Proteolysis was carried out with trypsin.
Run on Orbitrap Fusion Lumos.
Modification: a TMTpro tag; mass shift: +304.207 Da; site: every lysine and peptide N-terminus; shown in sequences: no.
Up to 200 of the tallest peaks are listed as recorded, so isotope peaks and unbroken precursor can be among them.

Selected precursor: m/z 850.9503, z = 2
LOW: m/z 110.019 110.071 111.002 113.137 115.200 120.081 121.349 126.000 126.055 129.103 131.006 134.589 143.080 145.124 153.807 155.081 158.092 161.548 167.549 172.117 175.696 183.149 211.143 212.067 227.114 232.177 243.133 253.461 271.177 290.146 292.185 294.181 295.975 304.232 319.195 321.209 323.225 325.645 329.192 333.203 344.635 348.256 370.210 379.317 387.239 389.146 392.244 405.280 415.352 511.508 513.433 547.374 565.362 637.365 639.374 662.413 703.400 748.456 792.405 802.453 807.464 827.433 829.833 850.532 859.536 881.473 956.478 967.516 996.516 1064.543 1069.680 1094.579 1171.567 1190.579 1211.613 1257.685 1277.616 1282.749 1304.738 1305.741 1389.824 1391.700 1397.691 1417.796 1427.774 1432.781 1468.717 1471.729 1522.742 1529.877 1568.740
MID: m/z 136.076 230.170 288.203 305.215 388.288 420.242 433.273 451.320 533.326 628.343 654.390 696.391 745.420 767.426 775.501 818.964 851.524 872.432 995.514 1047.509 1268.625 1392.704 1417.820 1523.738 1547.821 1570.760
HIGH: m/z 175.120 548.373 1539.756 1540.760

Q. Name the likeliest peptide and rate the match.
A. QGFW(+3.99)ESQLELR (confidence 0.90)

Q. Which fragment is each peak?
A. imm. F 120.081, y1-NH3 158.092, y1 175.120, y2-NH3 271.177, y2 288.203, tag ion 305.215, a1 405.280, b1 433.273, b3 637.365, y6 745.420, b4 827.433, b5 956.478, y8-NH3 1047.509, y8 1064.543, b7 1171.567, y9 1211.613, y10 1268.625

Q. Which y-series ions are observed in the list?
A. y1, y2, y6, y8, y9 and y10.

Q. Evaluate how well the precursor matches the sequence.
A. Compared with the calculated m/z (850.9500), the error amounts to +0.4 ppm.